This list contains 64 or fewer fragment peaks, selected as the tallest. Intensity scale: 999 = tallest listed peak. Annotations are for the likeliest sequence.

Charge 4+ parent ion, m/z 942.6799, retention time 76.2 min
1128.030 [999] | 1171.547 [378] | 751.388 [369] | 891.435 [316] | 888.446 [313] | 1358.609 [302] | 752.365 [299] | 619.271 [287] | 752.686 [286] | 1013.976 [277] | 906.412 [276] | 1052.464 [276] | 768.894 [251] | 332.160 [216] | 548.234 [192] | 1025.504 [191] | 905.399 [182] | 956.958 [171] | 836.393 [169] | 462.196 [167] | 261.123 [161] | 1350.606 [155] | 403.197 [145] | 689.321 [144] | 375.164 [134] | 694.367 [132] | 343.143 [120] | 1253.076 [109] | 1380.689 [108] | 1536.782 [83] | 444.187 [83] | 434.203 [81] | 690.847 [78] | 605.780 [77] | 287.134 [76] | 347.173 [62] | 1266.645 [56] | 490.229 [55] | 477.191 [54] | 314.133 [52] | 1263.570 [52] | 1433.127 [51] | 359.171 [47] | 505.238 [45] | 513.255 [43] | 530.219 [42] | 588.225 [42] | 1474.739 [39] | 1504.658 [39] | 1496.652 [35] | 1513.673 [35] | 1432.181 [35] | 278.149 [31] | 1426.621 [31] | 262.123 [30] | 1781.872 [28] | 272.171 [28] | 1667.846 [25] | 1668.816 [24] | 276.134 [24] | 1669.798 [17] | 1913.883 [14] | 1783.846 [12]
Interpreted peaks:
261.12,int PY
276.13,int QF
287.13,int SAQ
314.13,b3
332.16,int PYA
343.14,int PMN
347.17,int AQF
359.17,int FPN
375.16,int PNY
403.20,int PYAA
434.20,int SAQF
462.20,int PNYS
477.19,b4
490.23,int PYAAS
513.26,y9++
530.22,b5-H2O
548.23,b5
588.23,int PMNMN
619.27,b6
690.85,y13++
694.37,y6
751.39,y7
768.89,y15++
888.45,y8
891.44,y17++
905.40,b9
956.96,y18++
1013.98,y19++
1025.50,y9
1052.46,b10
1128.03,y21++
1171.55,y22++
1253.08,y23++
1263.57,b12
1266.65,y12
1358.61,y25++
1380.69,y13
1426.62,b13
1496.65,b14-NH3
1513.67,b14
1536.78,y15
1781.87,y17
Assignment: TDPYAASAQFPNYSPMNMNMGVNVAAHHGPGAFFR
Assignment confidence: high
Other candidates: nothing close
Modifications: none
Calculated monoisotopic mass: 3766.6868 Da
Intensity explained: 78%
Protein match: Zinc finger protein ZIC 3 (Zic3, Q62521)
Taxon: Mus musculus
Order not shown by the fragments: T1-P3, S7-Q9, P11-N12, P15-M16, N19-M20, G21-V22, V24-A26, P30-R35

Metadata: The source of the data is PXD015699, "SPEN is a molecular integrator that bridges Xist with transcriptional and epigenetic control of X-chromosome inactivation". Taxonomy: Mus musculus. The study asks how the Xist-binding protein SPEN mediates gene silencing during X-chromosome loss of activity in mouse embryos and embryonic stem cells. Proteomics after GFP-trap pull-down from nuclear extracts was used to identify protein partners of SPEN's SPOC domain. The peptides result from digestion with trypsin. Instrument: Q Exactive HF-X, HCD.